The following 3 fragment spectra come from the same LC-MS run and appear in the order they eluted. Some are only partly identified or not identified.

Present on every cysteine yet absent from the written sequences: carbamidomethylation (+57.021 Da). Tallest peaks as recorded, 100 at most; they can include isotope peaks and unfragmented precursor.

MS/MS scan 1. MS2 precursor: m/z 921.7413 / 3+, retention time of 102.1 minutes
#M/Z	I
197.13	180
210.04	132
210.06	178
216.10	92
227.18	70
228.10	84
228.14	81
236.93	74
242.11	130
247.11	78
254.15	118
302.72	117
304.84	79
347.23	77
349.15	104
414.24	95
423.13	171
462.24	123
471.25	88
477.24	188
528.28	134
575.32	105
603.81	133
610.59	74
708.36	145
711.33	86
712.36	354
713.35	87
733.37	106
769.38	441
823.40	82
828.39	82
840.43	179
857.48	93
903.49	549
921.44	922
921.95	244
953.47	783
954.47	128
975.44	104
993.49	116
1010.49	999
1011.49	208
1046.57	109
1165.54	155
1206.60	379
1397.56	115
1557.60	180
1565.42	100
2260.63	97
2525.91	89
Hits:
1) DEKPTAADFCFDCPVGP(+15.99)AGP(+15.99)AGGP(+15.99)GPK, likely, 70%
2) other, long shot, 30%
Marked peaks: {"197.13": "internal-PV", "228.10": "internal-GGP(+15.99)", "242.11": "internal-GP(+15.99)A", "254.15": "internal-PVG", "414.24": "y4", "423.13": "internal-DFC", "471.25": "y5", "477.24": "y11^2+", "528.28": "y6", "603.81": "y14^2+", "712.36": "y8", "713.35": "b7", "769.38": "y9", "823.40": "y10-17", "828.39": "b8", "840.43": "y10", "953.47": "y11", "954.47": "y11 iso1", "975.44": "b9", "1010.49": "y12", "1206.60": "y14", "1397.56": "b12", "1557.60": "b13"}

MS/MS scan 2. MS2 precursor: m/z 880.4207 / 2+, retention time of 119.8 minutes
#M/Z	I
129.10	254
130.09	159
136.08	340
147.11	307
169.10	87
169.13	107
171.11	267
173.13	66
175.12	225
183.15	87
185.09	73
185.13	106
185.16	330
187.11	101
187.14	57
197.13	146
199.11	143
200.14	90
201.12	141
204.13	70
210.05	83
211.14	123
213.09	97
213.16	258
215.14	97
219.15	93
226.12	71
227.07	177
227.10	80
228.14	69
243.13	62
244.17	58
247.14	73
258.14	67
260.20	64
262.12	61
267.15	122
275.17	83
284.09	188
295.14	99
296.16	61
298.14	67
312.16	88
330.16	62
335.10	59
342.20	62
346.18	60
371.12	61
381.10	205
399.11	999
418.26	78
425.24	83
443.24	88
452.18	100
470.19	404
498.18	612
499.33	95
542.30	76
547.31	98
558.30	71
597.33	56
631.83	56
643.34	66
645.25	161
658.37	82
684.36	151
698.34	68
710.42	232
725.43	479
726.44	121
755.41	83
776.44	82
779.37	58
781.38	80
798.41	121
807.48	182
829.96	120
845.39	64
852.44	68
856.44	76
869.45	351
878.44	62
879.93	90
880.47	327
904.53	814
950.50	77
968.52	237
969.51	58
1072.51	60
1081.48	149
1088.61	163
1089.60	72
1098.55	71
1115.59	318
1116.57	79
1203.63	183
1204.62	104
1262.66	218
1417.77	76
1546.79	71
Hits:
1) EN(-17.03)GDVFFVANHEGTIK, likely, 70%
2) other, long shot, 30%
Marked peaks: {"129.10": "y1-18", "130.09": "y1-17", "147.11": "y1", "227.07": "b2", "260.20": "y2", "284.09": "b3", "371.12": "a4", "381.10": "b4-18", "399.11": "b4", "418.26": "y4", "470.19": "a5", "498.18": "b5", "547.31": "y5", "558.30": "y10^2+", "631.83": "y11^2+", "645.25": "b6", "684.36": "y6", "781.38": "y7-17", "798.41": "y7", "869.45": "y8", "950.50": "y9-18", "968.52": "y9", "1098.55": "y10-17", "1115.59": "y10", "1262.66": "y11"}

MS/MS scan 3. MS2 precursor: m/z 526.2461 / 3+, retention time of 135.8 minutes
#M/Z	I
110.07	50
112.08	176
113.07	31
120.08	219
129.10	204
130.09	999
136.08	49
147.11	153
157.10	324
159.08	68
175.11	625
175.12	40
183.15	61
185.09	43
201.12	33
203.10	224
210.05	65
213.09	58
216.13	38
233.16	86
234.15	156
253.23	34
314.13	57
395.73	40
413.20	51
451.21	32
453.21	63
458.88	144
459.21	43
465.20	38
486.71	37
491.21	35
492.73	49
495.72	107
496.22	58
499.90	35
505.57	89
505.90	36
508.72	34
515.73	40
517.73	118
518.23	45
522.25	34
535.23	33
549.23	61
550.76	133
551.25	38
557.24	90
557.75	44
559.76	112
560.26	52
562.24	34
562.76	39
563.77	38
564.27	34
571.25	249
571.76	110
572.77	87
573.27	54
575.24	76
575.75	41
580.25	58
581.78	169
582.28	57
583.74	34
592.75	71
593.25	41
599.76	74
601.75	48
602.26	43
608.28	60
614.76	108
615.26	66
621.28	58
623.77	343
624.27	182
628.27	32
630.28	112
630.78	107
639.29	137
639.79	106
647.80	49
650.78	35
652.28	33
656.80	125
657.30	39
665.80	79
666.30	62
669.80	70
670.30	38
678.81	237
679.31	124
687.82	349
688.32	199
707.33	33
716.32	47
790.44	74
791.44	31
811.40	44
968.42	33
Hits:
1) TTPDTVIPFGFESK with a calcium ion in place of two protons (+37.947 Da); the site is not settled, very likely, 90%
Marked peaks: {"120.08": "immonium F", "129.10": "y1-18", "130.09": "y1-17", "147.11": "y1", "175.11": "a2", "185.09": "b2-18", "201.12": "internal-TV", "203.10": "b2", "213.09": "internal-PD", "216.13": "y2-18", "234.15": "y2", "314.13": "internal-TPD", "413.20": "internal-PDTV", "458.88": "y12^3+", "459.21": "y12^3+ iso1", "522.25": "y9-18^2+", "572.77": "y10-18^2+", "573.27": "y10-18^2+ iso1", "581.78": "y10^2+", "582.28": "y10^2+ iso1", "630.28": "y11-18^2+", "630.78": "y11-18^2+ iso1", "639.29": "y11^2+", "639.79": "y11^2+ iso1", "678.81": "y12-18^2+", "679.31": "y12-18^2+ iso1", "687.82": "y12^2+", "688.32": "y12^2+ iso1"}

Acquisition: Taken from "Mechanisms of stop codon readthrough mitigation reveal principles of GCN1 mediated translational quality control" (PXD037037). Species listed for the study: Caenorhabditis elegans and Homo sapiens. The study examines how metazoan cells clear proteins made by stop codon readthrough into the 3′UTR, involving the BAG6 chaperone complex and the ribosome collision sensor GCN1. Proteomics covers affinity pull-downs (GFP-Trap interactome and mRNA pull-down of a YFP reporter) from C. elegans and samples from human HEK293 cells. Peptides were produced with trypsin as the protease. Data were collected with HCD fragmentation on Q Exactive HF.